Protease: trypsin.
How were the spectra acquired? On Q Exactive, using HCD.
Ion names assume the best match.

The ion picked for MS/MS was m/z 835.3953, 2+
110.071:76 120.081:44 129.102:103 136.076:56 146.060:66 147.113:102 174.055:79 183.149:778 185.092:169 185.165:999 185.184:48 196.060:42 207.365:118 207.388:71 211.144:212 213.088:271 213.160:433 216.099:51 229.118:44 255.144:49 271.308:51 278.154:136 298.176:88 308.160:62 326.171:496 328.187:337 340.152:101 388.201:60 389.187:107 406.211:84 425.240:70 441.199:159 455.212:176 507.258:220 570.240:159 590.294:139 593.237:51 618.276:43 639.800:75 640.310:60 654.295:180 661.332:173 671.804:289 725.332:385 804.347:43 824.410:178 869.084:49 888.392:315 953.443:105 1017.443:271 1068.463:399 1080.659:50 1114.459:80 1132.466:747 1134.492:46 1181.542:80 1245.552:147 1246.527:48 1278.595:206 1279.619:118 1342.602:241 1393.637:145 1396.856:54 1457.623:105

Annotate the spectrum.
147.113 y1 | 278.154 y2 | 406.211 y3 | 507.258 y4 | 654.295 y5 | 725.332 y6 | 888.392 y7 | 1017.443 y8 | 1132.466 y9 | 1245.552 y10 | 1342.602 y11 | 671.804 y11++ | 1457.623 y12 | 213.160 b2 | 328.187 b3 | 425.240 b4 | 129.102 y1-H2O | 388.201 y3-H2O | 389.187 y3-NH3 | 590.294 y5-CH4SO | 661.332 y6-CH4SO | 953.443 y8-CH4SO | 1068.463 y9-CH4SO | 1114.459 y9-H2O | 1393.637 y12-CH4SO | 185.165 a2 | 183.149 int(PI-CO) | 185.092 int(DP-CO) | 211.144 int(PI) | 213.088 int(DP) | 229.118 int(ID) | 326.171 int(DPI) | 441.199 int(DPID) | 455.212 int(PIDE) | 618.276 int(PIDEY) | 136.076 imm Y

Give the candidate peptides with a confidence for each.
LVDPIDEYAM[Oxidation]TQMK
How sure: firm

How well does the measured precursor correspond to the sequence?
Expected m/z 835.3942; deviation +1.3 ppm.